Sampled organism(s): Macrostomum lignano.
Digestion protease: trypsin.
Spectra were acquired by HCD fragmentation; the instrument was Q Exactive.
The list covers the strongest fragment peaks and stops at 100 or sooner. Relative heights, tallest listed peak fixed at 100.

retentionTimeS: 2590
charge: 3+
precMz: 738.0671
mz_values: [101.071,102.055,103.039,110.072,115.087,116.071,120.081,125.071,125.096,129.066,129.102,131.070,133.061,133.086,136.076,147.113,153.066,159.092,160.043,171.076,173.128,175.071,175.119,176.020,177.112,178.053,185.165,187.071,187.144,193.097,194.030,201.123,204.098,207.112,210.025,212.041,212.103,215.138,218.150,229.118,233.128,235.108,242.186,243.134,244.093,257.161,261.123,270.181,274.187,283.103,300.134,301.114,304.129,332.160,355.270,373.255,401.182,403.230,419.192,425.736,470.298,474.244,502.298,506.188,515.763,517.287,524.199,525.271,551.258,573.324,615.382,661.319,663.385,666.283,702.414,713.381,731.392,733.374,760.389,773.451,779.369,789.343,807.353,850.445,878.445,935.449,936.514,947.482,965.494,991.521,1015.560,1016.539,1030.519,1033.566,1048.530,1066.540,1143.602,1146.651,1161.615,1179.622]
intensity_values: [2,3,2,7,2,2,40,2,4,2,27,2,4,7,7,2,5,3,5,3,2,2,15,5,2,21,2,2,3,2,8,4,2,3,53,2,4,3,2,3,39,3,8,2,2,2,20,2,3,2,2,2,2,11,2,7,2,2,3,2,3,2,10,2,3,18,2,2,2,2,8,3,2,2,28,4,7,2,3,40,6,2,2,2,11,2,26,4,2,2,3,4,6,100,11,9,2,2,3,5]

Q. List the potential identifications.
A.
1. LKIDSSSFSTLPYASLEVVR (0.99)

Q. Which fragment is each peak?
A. y9 1033.57; imm(F) 120.08; y7 773.45; internal PY-CO 233.13; y6 702.41; y8 936.51; internal PY 261.12; y9(2+) 517.29; y1 175.12; b10-H2O 1048.53; internal PYA 332.16; y4 502.30; b10 1066.54; y5 615.38; b2 242.19; b7 731.39; y3 373.26; imm(Y) 136.08; b11 1179.62; b9-H2O 947.48; internal SL 201.12; y9-NH3 1016.54; b7-H2O 713.38; imm(E) 102.06; internal SF 235.11; internal ID 229.12; y2 274.19; internal PYAS 419.19; internal SF-CO 207.11; y9-H2O 1015.56; b4 470.30; b11-H2O 1161.62; internal PYASLE 661.32; internal TL 215.14; internal TL-CO 187.14; y10 1146.65; b3 355.27; internal LE 243.13; b9 965.49; y2-NH3 257.16; internal SS 175.07; internal SL-CO 173.13; b9-H2O(2+) 474.24

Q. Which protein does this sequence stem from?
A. VWFA domain-containing protein (A0A1I8FZQ7), residues 1337 to 1356; it is shared, with other genes numbering 4.

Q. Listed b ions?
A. b2, b3, b4, b7, b9, b10 and b11.

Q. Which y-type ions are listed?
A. y1, y2, y3, y4, y5, y6, y7, y8, y9 and y10.